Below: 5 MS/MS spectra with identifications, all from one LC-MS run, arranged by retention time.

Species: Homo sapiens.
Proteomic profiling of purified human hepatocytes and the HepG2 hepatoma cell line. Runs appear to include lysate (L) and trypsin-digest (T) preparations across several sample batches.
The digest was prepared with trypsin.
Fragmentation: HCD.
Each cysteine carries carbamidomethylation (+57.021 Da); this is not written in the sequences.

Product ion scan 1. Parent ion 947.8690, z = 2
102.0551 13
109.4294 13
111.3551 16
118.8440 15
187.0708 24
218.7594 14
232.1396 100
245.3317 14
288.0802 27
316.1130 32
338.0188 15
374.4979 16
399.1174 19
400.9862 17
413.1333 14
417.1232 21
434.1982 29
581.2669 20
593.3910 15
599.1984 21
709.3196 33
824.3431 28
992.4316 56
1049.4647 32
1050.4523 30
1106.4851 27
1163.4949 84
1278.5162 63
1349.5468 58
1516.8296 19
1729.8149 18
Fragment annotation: 232.1396 (y2 +GR); 434.1982 (y4 +SD); 581.2669 (y5 +F); 709.3196 (y6 +Q); 824.3431 (y7 +D); 992.4316 (y9 +PA); 1049.4647 (y10 +G); 1106.4851 (y11 +G); 1163.4949 (y12 +G); 1278.5162 (y13 +D); 1349.5468 (y14 +A); 288.0802 (b3 +DDG); 417.1232 (b4 +E); 399.1174 (b4-H2O); 599.1984 (b6-H2O); 187.0708 (internal GE); 316.1130 (internal GEE); 102.0551 (Imm-E)
Putative IDs:
1. DDGEEADGGGPADQFSDGR | 0.99
Calculated mass: 1893.7249 Da
Source protein: Protein ABHD15 (ABHD15, Q6UXT9)
Neutral mass: 1893.723 Da

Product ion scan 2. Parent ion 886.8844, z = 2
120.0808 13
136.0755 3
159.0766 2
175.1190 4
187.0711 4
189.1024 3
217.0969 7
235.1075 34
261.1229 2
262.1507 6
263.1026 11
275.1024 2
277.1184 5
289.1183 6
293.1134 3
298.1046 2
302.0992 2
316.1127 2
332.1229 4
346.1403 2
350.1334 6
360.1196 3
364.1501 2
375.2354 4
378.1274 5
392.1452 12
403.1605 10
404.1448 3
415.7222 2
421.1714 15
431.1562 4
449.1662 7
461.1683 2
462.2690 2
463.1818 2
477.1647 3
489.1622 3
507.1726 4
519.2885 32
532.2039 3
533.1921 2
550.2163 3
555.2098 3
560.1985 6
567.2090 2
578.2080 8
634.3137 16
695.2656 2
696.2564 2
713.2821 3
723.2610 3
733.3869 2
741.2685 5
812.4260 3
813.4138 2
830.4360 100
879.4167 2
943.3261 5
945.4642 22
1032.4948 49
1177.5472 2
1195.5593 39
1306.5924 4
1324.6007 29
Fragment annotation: 175.1190 (y1 +R); 262.1507 (y2 +S); 375.2354 (y3 +I); 462.2690 (y4 +S); 519.2885 (y5 +G); 634.3137 (y6 +D); 733.3869 (y7 +V); 830.4360 (y8 +P); 415.7222 (y8++); 945.4642 (y9 +D); 1032.4948 (y10 +S); 1195.5593 (y11 +Y); 1324.6007 (y12 +E); 187.0711 (b2 +AD); 302.0992 (b3 +N[Deamidated]); 449.1662 (b4 +F); 578.2080 (b5 +E); 741.2685 (b6 +Y); 943.3261 (b8 +SD); 812.4260 (y8-H2O); 813.4138 (y8-NH3); 1177.5472 (y11-H2O); 1306.5924 (y12-H2O); 431.1562 (b4-H2O); 560.1985 (b5-H2O); 723.2610 (b6-H2O); 159.0766 (a2); 421.1714 (a4); 550.2163 (a5); 713.2821 (a6); 235.1075 (internal N[Deamidated]F-CO); 263.1026 (internal N[Deamidated]F); 275.1024 (internal EY-H2O); 277.1184 (internal FE); 293.1134 (internal EY); 378.1274 (internal DN[Deamidated]F); 392.1452 (internal N[Deamidated]FE); 463.1818 (internal YSDP); 507.1726 (internal DN[Deamidated]FE); 555.2098 (internal N[Deamidated]FEY); 120.0808 (Imm-F); 136.0755 (Imm-Y)
Putative IDs:
1. ADN[Deamidated]FEYSDPVDGSISR | 0.99
Calculated mass: 1771.7537 Da
Source protein: Phosphoglucomutase-1 (PGM1, P36871)
Neutral mass: 1771.754 Da

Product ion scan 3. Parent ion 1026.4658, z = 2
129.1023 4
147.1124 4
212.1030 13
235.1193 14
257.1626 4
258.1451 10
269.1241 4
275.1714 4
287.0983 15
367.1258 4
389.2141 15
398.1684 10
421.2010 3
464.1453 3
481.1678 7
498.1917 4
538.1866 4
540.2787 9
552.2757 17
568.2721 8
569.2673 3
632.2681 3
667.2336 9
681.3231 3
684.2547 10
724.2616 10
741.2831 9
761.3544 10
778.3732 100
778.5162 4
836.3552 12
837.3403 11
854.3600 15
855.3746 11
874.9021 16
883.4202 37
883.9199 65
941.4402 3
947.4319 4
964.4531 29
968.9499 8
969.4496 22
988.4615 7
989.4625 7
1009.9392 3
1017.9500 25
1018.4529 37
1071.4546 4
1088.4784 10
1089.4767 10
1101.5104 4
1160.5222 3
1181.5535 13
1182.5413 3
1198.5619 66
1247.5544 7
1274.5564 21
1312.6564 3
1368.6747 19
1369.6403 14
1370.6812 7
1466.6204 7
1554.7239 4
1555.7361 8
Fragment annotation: 147.1124 (y1 +K); 275.1714 (y2 +Q); 389.2141 (y3 +N); 552.2757 (y4 +Y); 681.3231 (y5 +E); 778.3732 (y6 +P); 964.4531 (y7 +W); 1101.5104 (y8 +H); 1198.5619 (y9 +P); 1368.6747 (y11 +GL); 1554.7239 (y13 +GE); 883.4202 (y15++ +PN); 968.9499 (y17++ +GN); 287.0983 (b3 +N[Deamidated]GN); 498.1917 (b5 +PN); 684.2547 (b7 +GE); 741.2831 (b8 +G); 854.3600 (b9 +L); 1088.4784 (b11 +PH); 1274.5564 (b12 +W); 129.1023 (y1-H2O); 257.1626 (y2-H2O); 258.1451 (y2-NH3); 761.3544 (y6-NH3); 947.4319 (y7-NH3); 1181.5535 (y9-NH3); 874.9021 (y15-NH3++); 367.1258 (b4-NH3); 481.1678 (b5-NH3); 538.1866 (b6-NH3); 667.2336 (b7-NH3); 724.2616 (b8-NH3); 836.3552 (b9-H2O); 837.3403 (b9-NH3); 1071.4546 (b11-NH3); 1017.9500 (precursor-NH3++); 212.1030 (internal NP); 235.1193 (internal PH); 269.1241 (internal GNP); 398.1684 (internal PNGE); 421.2010 (internal PHW); 568.2721 (internal PNGEGL); 632.2681 (internal PEYNQ); 883.9199 (y15++ M+1); 1018.4529 (precursor-NH3++ M+1); 1089.4767 (b11 M+1)
Putative IDs:
1. N[Deamidated]GNPNGEGLPHWPEYNQK | 0.85
2. NGN[Deamidated]PNGEGLPHWPEYNQK | 0.15
The fragments leave the site open.
Calculated mass: 2050.9133 Da
Source protein: Liver carboxylesterase 1 (CES1, P23141)
Neutral mass: 2050.917 Da

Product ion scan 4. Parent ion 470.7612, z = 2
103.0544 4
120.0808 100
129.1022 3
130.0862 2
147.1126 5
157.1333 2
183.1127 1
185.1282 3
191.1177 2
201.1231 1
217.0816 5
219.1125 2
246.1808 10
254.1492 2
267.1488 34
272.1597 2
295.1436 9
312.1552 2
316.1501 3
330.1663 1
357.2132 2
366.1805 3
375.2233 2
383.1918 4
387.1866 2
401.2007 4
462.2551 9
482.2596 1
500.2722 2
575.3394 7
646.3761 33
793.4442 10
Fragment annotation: 147.1126 (y1 +K); 246.1808 (y2 +V); 375.2233 (y3 +E); 462.2551 (y4 +S); 575.3394 (y5 +L); 646.3761 (y6 +A); 793.4442 (y7 +F); 295.1436 (b2 +FF); 366.1805 (b3 +A); 129.1022 (y1-H2O); 130.0862 (y1-NH3); 357.2132 (y3-H2O); 267.1488 (a2); 157.1333 (internal AL-CO); 183.1127 (internal LS-H2O); 185.1282 (internal AL); 191.1177 (internal FA-CO); 201.1231 (internal LS); 217.0816 (internal SE); 219.1125 (internal FA); 254.1492 (internal ALS-H2O); 272.1597 (internal ALS); 312.1552 (internal LSE-H2O); 316.1501 (internal SEV); 330.1663 (internal LSE); 401.2007 (internal ALSE); 120.0808 (Imm-F)
Putative IDs:
1. FFALSEVK | 0.99
Calculated mass: 939.5066 Da
Source protein: 7-alpha-hydroxycholest-4-en-3-one 12-alpha-hydroxylase (CYP8B1, Q9UNU6)
Neutral mass: 939.508 Da

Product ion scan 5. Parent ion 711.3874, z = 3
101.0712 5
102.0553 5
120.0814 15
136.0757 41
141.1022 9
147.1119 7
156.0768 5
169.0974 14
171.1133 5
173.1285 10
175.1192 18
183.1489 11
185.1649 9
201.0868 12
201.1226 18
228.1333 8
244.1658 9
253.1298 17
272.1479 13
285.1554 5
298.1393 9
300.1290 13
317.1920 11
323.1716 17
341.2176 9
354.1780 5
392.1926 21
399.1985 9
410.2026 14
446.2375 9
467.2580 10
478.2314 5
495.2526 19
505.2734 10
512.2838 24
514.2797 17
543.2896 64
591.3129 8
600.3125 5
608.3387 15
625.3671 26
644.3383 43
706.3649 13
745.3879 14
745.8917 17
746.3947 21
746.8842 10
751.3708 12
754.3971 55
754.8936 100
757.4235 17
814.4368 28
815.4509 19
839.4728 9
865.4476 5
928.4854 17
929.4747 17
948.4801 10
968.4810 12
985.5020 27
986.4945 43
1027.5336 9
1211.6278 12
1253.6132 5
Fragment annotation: 175.1192 (y1 +R); 317.1920 (y3 +AA); 446.2375 (y4 +E); 543.2896 (y5 +P); 272.1479 (y5++); 644.3383 (y6 +T); 757.4235 (y7 +L); 814.4368 (y8 +G); 928.4854 (y9 +N); 985.5020 (y10 +G); 754.3971 (y16++); 171.1133 (b2 +IG); 285.1554 (b3 +N); 512.2838 (b5 +QV); 625.3671 (b6 +L); 968.4810 (y10-NH3); 745.3879 (y16-H2O++); 745.8917 (y16-NH3++); 495.2526 (b5-NH3); 608.3387 (b6-NH3); 173.1285 (internal SL-CO); 201.0868 (internal EA); 201.1226 (internal SL); 228.1333 (internal QV); 298.1393 (internal PEA); 300.1290 (internal GNQ); 323.1716 (internal PPGA); 341.2176 (internal QVL); 399.1985 (internal GNQV); 410.2026 (internal PPGAS); 101.0712 (Imm-Q); 102.0553 (Imm-E); 746.3947 (y16-NH3++ M+1); 754.8936 (y16++ M+1)
Putative IDs:
1. IGNQVLPPGASLGNGLTPEAAR | 0.99
Calculated mass: 2131.1386 Da
Source protein: FGGY carbohydrate kinase domain-containing protein (FGGY, Q96C11)
Neutral mass: 2131.140 Da